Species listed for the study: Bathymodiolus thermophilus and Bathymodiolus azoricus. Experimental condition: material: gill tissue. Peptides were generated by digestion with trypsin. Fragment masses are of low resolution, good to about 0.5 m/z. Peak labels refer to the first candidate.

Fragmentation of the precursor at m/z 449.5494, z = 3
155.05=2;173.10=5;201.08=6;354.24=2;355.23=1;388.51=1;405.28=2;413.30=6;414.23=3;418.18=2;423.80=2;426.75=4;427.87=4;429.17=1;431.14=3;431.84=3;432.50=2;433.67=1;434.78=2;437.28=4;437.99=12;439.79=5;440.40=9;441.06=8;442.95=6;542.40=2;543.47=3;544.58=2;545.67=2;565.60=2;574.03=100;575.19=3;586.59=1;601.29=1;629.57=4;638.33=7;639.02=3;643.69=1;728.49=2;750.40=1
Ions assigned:
  437.99 y3+ +YQK
  574.03 y10++
  638.33 y11++ +E
  201.08 b2+ +AE
  173.10 a2+
Sequences that fit:
  AEGNEAISHYQK (very high)
Modified residues: none | Formula: C57H87N17O21 | Theoretical neutral mass: 1345.6262 Da | Precursor mass error: +0.1 ppm | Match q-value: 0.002 | Observed mass: 1345.626 Da